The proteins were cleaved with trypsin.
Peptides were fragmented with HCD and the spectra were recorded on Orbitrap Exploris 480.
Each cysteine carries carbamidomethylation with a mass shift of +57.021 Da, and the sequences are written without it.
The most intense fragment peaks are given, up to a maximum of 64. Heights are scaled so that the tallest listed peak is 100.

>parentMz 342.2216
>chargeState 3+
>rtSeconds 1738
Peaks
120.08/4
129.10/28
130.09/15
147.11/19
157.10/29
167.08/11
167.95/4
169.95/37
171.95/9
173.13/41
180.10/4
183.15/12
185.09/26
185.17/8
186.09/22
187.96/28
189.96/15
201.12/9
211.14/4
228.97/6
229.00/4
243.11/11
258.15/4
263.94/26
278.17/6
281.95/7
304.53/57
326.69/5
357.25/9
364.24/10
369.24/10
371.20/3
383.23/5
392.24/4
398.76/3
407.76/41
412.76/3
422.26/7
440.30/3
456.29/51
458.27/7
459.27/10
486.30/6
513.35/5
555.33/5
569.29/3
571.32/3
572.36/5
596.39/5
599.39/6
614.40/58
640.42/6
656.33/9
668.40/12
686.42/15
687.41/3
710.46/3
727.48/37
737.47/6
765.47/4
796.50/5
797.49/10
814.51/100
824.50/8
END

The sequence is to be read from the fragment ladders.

Taking the precursor at m/z 342.2216 with its charge of 3+, we get a neutral mass of 1023.643 Da.

The y series goes from the C-terminus, and its starting value is water plus a proton (19.018):
y1 147.11: +128.09 = K
y3 357.25: +210.14 = a gap that fits L/I + P (order open)
y4 513.35: +156.10 = R
y5 614.40: +101.05 = T
y6 727.48: +113.08 = L/I
y7 814.51: +87.03 = S
Final y -> MH+: 210.14 = a gap that fits L/I + P (order open)

b series, N-terminal end first, starting from the mass of a proton (1.007):
b2 211.14: +210.13 = a gap that fits L/I + P (order open)
b(n) 765.47: +554.33 = an unresolved gap
Going from the last b ion to the whole peptide (MH+ minus water): 241.17 = a gap that fits K + L/I (order open)

The complement of y 357.25 lies 97.06 from b 765.47: P
The complement of y 147.11 lies 113.08 from b 765.47: L/I

Sequence with mass gaps: [210.13 Da]SLTRPLK. Any L could be I.

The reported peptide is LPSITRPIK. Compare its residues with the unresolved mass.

210.13 = LP (calculated 210.137)
Whole peptide: calculated 1023.644 Da, measured 1023.643.

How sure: confident
Interpreted peaks:
  129.10 y1-H2O
  130.09 y1-NH3
  147.11 y1
  157.10 int(PS-CO)
  167.08 int(PS-H2O)
  173.13 int(SI-CO)
  183.15 a2
  185.09 int(PS)
  201.12 int(SI)
  211.14 b2
  258.15 int(TR)
  304.53 y8³⁺
  357.25 y3
  364.24 y6²⁺
  383.23 b7²⁺
  398.76 y7-H2O²⁺
  407.76 y7²⁺
  456.29 y8²⁺
  458.27 int(SITR)
  513.35 y4
  555.33 int(PSITR)
  596.39 y5-H2O
  614.40 y5
  710.46 y6-NH3
  727.48 y6
  737.47 a7
  765.47 b7
  796.50 y7-H2O
  797.49 y7-NH3
  814.51 y7